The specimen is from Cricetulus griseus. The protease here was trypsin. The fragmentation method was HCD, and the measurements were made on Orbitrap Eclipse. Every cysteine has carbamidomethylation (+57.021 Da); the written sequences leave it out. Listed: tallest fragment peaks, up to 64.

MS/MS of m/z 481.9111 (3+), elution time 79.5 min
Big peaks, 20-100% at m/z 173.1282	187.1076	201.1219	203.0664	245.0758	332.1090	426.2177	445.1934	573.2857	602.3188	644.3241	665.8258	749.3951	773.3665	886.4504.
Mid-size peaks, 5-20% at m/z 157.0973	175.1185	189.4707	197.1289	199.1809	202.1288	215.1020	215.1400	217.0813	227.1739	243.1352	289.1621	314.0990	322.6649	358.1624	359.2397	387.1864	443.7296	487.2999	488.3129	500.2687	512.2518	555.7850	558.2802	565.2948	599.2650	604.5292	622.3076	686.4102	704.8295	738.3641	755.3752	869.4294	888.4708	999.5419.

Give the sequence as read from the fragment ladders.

The neutral mass calculated from the precursor m/z 481.9111 and charge 3+ is 1442.711 Da.

y ladder from the C-terminus, baseline water + proton = 19.018:
y1 175.1185: +156.1007 = R
y2 289.1621: +114.0436 = N
y3 426.2177: +137.0556 = H
y4 573.2857: +147.0680 = F
y5 644.3241: +71.0384 = A
y6 773.3665: +129.0424 = E
y7 886.4504: +113.0839 = L/I
y8 999.5419: +113.0915 = L/I
How far from the last y ion to MH+? 444.18 = an unread stretch

b ions read from the N-terminal end; the starting point is a proton (1.007):
b2 201.1219: +200.1146 = a mass that would fit L/I + S, or T + V
b4 445.1934: +244.0715 = a mass that would fit D + E, or M(+15.99) + P
b5 558.2802: +113.0868 = L/I

Together the steps give {200.1146}{244.0715}LLEAFHNR, with each open stretch written as its mass. Each L may be isoleucine.

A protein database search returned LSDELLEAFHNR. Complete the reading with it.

LS weighs 200.116, for the gap of 200.1146.
DE weighs 244.070, for the gap of 244.0715.
Calculated mass 1442.715 Da; observed 1442.711 Da.

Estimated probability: 99%
Peak assignments: {"y6": 773.3665, "y7": 886.4504, "y5": 644.3241, "internal SDE": 332.1090, "internal DE": 245.0758, "y4": 573.2857, "a2": 173.1282, "y3": 426.2177, "b2": 201.1219, "internal SD": 203.0664, "y11 2+": 665.8258, "b4": 445.1934, "y8": 999.5419, "internal DEL": 358.1624, "internal EL": 243.1352, "y7 2+": 443.7296, "y1": 175.1185, "y10 2+": 622.3076, "y8 2+": 500.2687, "internal LL-CO": 199.1809, "internal EL-CO": 215.1400, "internal LL": 227.1739, "y2": 289.1621, "y5 2+": 322.6649, "y7-NH3": 869.4294, "y9-H2O 2+": 555.7850, "internal DE-CO": 217.0813, "internal SDE-H2O": 314.0990, "y6 2+": 387.1864, "b5": 558.2802}